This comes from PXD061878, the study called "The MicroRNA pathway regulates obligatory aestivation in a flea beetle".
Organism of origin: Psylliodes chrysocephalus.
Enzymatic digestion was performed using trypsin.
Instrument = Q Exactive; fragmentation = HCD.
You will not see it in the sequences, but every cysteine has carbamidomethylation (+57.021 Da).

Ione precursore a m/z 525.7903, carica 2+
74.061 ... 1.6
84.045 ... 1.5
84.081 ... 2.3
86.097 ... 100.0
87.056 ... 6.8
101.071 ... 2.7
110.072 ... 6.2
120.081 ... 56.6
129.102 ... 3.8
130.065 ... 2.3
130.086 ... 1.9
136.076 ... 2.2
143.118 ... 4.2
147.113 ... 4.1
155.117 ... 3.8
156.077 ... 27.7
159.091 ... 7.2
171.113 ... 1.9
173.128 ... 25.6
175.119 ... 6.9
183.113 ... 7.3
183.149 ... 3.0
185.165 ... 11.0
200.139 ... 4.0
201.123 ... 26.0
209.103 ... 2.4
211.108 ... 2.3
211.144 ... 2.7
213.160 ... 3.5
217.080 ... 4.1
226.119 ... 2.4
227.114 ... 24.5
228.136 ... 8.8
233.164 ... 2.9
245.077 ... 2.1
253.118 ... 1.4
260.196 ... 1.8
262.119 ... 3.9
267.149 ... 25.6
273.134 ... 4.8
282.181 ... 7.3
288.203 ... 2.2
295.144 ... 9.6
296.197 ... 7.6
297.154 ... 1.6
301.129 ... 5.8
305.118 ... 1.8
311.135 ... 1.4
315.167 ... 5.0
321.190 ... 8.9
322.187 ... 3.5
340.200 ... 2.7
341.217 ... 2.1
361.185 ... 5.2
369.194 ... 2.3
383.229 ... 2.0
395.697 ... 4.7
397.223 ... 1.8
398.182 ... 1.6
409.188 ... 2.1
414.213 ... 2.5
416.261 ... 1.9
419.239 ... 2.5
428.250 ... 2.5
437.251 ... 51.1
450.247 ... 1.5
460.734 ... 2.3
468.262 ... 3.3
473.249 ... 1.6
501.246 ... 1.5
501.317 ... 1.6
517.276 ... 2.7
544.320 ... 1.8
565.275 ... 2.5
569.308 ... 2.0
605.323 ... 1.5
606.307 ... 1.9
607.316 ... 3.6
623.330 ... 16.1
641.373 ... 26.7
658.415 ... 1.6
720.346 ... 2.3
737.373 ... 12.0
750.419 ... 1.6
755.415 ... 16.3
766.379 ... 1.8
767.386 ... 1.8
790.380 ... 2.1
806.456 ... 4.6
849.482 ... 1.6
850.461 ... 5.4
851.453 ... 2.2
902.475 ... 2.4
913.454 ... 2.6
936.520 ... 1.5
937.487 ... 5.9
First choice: LSLNWPIAH (very strong)
Share of listed intensity explained: 60%; Cleavages seen: 8 of 8; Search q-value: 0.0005; Taxon: Psylliodes chrysocephalus; Observed mass: 1049.566 Da; Order taken from the database: none
Assignments:
y1+ 156.077
y2+ 227.114
y3+ 340.200
y4+ 437.251
y5+ 623.330
y6+ 737.373
y6++ 369.194
y7+ 850.461
y8+ 937.487
b2+ 201.123
b4+ 428.250
y2-H2O+ 209.103
y3-H2O+ 322.187
y4-H2O+ 419.239
y6-NH3+ 720.346
y8-NH3++ 460.734
b2-H2O+ 183.113
b3-H2O+ 296.197
b7-H2O+ 806.456
a2+ 173.128
precursor-NH3++ 517.276
int PI-CO 183.149
int LN-CO 200.139
int PI 211.144
int LN 228.136
int NW-CO 273.134
int PIA 282.181
int SLN-H2O 297.154
int NW 301.129
int SLN 315.167
int WPI 397.223
int NWP 398.182
int LNW 414.213
int WPIA 468.262
int SLNW 501.246
immonium L/I 86.097
immonium N 87.056
immonium H 110.072
immonium W 159.091